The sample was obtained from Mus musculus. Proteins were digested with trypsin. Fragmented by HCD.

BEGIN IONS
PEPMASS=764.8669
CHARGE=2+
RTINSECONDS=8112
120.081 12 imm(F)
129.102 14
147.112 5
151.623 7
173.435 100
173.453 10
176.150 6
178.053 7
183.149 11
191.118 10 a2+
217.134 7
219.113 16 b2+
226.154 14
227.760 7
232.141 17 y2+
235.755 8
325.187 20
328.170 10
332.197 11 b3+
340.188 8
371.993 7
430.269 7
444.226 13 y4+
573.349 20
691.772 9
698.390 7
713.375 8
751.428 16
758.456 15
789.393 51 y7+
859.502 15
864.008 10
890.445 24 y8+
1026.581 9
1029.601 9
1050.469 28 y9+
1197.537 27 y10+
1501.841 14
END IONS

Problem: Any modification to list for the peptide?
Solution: Yes. Present: carbamidomethylation on C5.

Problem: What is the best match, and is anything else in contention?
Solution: AFLFC[+57.0215]TPFTPDGR
Confidence: 99%

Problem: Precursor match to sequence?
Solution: The theoretical value, m/z 764.8663, yields a relative error of +0.8 ppm.